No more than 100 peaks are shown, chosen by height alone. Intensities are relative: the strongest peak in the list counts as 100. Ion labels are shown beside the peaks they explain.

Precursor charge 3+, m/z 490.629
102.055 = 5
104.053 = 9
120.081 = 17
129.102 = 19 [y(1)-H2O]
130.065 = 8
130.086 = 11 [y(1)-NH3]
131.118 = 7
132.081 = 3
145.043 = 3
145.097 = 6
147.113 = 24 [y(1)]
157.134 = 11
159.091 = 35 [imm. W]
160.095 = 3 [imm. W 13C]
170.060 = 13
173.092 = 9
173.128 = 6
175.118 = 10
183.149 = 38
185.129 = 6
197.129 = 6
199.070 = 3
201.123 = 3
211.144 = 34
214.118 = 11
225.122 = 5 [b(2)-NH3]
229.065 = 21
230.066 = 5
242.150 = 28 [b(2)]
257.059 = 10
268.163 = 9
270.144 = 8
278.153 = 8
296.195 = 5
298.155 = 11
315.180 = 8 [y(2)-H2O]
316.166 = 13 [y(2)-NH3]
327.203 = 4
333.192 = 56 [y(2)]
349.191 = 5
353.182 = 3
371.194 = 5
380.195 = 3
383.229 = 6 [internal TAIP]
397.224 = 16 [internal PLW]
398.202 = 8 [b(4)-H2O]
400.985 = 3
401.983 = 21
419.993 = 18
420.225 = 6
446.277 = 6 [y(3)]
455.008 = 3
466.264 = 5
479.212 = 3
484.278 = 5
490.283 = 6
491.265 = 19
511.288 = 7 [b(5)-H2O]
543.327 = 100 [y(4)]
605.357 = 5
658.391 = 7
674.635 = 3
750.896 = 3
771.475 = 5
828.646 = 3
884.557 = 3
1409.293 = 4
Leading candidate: IQSSILTAIPLWK
Estimated confidence: 0.90
Molecular formula: C70H116N16O18
Monoisotopic mass: 1468.8654 Da
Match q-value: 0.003
From protein: Toxic anion resistance family protein (BG04_4328, A0A0B6ANE9)
Precursor neutral mass: 1468.865 Da
Stretches of unproven order: I1-Q2, S3-I9

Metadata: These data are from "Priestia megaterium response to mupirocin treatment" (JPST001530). Derived from Priestia megaterium NBRC 15308 = ATCC 14581. Digested with trypsin. Acquired on Q Exactive.